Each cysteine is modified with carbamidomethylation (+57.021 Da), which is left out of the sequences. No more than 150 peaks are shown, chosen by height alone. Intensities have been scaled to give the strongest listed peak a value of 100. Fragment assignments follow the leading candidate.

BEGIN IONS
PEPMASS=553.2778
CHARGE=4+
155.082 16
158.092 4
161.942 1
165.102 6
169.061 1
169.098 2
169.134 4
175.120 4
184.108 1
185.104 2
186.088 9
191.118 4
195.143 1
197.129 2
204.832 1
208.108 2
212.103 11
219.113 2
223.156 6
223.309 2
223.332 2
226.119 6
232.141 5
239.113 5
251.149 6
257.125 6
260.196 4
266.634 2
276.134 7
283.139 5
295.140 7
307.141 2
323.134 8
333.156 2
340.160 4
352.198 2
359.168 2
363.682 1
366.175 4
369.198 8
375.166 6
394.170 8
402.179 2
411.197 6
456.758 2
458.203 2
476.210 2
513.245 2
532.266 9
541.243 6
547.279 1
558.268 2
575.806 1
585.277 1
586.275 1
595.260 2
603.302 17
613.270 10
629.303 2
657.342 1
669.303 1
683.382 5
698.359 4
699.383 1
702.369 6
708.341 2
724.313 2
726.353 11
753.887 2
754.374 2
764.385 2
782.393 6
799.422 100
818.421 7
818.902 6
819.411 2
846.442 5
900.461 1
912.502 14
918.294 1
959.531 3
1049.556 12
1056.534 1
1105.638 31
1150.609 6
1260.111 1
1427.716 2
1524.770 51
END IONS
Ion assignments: [(155.082, "b2"), (158.092, "y1-17"), (169.098, "internal-PA"), (169.134, "internal-PV-28"), (175.120, "y1"), (184.108, "internal-PN-28"), (185.104, "y3(2+)"), (186.088, "internal-AN"), (191.118, "internal-AF-28"), (197.129, "internal-PV"), (208.108, "b3-18"), (212.103, "internal-PN"), (219.113, "internal-AF"), (223.156, "internal-HL-28"), (226.119, "b3"), (232.141, "y2"), (239.113, "internal-TH"), (251.149, "internal-HL"), (257.125, "internal-ANA"), (266.634, "y4(2+)"), (276.134, "internal-FQ"), (283.139, "internal-PAN"), (323.134, "b4-17"), (333.156, "internal-NAF"), (340.160, "b4"), (352.198, "internal-THL"), (369.198, "y3"), (375.166, "internal-PNY"), (394.170, "b5-17"), (402.179, "internal-YTH"), (411.197, "b5"), (456.758, "y8(2+)"), (532.266, "y4"), (541.243, "b6-17"), (558.268, "b6"), (575.806, "y10(2+)"), (586.275, "y5-17"), (603.302, "y5"), (613.270, "internal-PNYTH"), (629.303, "internal-PANAFQ"), (657.342, "y11(2+)"), (669.303, "b7-17"), (702.369, "y6"), (726.353, "internal-PNYTHL"), (753.887, "y13-18(2+)"), (754.374, "y13-17(2+)"), (782.393, "y7-17"), (799.422, "y7"), (818.421, "y14-17(2+)"), (900.461, "y15(2+)"), (912.502, "y8"), (1049.556, "y9"), (1150.609, "y10"), (1427.716, "y12"), (1524.770, "y13")]
Candidates:
- GPANAFQPNYTHLPVAYHGR (confidence 0.99)
Modifications: none; Calculated mass: 2209.0817 Da; Precursor error: +0.2 ppm; Matched intensity: 80%; Neutral mass: 2209.082 Da; Stretches of unproven order: G1-P2

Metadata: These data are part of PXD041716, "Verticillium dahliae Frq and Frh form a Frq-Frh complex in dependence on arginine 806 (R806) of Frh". This sample is of Verticillium dahliae JR2 origin. Sample conditions: strain: JR2; material: mycelium; medium: simulated xylem medium; time: 2 days; extract: GFP pull-down eluate. Enzymatic digestion was performed using trypsin. Acquired on Q Exactive HF. The software merged each recognised isotope cluster into one peak at charge 1.